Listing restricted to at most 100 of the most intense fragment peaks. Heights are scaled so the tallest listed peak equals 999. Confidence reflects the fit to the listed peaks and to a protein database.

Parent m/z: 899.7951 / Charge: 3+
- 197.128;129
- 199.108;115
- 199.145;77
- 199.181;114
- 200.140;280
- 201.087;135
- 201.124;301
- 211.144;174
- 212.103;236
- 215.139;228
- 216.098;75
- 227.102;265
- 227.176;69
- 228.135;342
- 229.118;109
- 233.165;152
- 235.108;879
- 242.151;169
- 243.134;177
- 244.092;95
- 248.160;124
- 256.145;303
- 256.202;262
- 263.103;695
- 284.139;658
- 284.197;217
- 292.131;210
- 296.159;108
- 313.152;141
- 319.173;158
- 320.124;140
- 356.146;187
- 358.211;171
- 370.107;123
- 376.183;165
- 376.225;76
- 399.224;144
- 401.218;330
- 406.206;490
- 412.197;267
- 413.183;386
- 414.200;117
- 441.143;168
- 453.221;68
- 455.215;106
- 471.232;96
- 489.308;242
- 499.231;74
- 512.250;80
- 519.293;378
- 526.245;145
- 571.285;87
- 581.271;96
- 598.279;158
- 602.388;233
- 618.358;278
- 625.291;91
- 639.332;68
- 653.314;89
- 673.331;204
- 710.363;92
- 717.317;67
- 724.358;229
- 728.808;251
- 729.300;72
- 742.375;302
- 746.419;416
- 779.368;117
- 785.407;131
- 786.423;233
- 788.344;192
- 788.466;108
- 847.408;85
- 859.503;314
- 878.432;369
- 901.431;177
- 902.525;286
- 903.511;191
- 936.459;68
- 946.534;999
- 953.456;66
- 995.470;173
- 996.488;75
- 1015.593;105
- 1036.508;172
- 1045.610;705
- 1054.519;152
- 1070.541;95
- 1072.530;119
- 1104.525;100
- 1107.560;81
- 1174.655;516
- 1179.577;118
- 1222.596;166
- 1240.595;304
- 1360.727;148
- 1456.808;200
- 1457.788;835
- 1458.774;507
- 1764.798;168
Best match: VVGGQEATPNTWPWQ(deam)VSLQVLSSGR
Posterior probability: 99%
Lower-ranked matches: none found
Modified residues: deamidation on Q15
Formula: C120H185N33O38
Error: +2.8 ppm
Share of listed intensity explained: 34%
Protein's organism: Mus musculus
Order taken from the database: G3-T8, P9-T11, S23-R25
What each peak is: 946.534 (y9), 1457.788 (y13), 1045.610 (y10), 1174.655 (y11), 406.206 (y4), 746.419 (y7), 413.183 (internal PWQ(deam)), 519.293 (y5), 859.503 (y8), 1240.595 (b12), 742.375 (b8), 618.358 (y6), 724.358 (b8-H2O), 1036.508 (b11-H2O), 1222.596 (b12-H2O), 319.173 (y3), 1054.519 (b11), 1360.727 (y12), 313.152 (internal TPN), 414.200 (internal TPNT), 512.250 (internal PWQ(deam)V), 199.145 (b2), 499.231 (internal PNTW)

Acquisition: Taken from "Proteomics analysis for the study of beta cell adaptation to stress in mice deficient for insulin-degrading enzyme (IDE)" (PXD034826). Sampled organism(s): Mus musculus. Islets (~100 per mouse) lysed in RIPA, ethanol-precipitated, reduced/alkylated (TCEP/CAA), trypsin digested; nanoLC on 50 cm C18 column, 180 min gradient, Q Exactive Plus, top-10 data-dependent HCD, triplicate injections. Recorded for this sample: strain: NOD; material: pancreatic islets. Proteolytic enzyme: trypsin. The peak lists were processed by MaxQuant, which moves fragments of known charge to their 1+ m/z.